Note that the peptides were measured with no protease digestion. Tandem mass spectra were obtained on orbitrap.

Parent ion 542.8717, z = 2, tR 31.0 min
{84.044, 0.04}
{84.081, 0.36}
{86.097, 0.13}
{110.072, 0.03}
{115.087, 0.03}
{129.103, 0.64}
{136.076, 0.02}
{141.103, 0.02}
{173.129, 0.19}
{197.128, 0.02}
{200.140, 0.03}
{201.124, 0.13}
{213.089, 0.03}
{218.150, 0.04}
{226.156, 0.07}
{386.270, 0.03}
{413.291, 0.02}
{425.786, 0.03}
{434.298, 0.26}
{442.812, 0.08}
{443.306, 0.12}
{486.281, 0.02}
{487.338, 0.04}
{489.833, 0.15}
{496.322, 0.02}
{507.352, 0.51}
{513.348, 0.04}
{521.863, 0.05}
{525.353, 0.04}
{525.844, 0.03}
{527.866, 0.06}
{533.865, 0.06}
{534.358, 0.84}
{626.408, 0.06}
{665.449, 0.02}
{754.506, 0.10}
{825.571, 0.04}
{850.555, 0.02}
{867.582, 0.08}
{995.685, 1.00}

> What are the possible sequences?
SLLKRLRKA
Assignment confidence: good, 95%
Also possible: -

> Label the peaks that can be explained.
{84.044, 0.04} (?)
{84.081, 0.36} (immonium K-NH3)
{86.097, 0.13} (immonium L/I)
{110.072, 0.03} (?)
{115.087, 0.03} (?)
{129.103, 0.64} (?)
{136.076, 0.02} (?)
{141.103, 0.02} (?)
{173.129, 0.19} (a2)
{197.128, 0.02} (?)
{200.140, 0.03} (y2-H2O)
{201.124, 0.13} (b2)
{213.089, 0.03} (?)
{218.150, 0.04} (y2)
{226.156, 0.07} (?)
{386.270, 0.03} (y6²⁺)
{413.291, 0.02} (?)
{425.786, 0.03} (b7-NH3²⁺)
{434.298, 0.26} (b7²⁺)
{442.812, 0.08} (y7²⁺)
{443.306, 0.12} (?)
{486.281, 0.02} (?)
{487.338, 0.04} (y4)
{489.833, 0.15} (b8-NH3²⁺)
{496.322, 0.02} (?)
{507.352, 0.51} (?)
{513.348, 0.04} (?)
{521.863, 0.05} (?)
{525.353, 0.04} (?)
{525.844, 0.03} (?)
{527.866, 0.06} (?)
{533.865, 0.06} (parent-H2O²⁺)
{534.358, 0.84} (parent-NH3²⁺)
{626.408, 0.06} (y5-NH3)
{665.449, 0.02} (?)
{754.506, 0.10} (y6-NH3)
{825.571, 0.04} (?)
{850.555, 0.02} (b7-NH3)
{867.582, 0.08} (b7)
{995.685, 1.00} (b8)

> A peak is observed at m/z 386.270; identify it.
That peak, m/z 386.270, is y6²⁺: the last 6 residues (KRLRKA), charge 2+.

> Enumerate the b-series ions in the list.
b2, b7 and b8.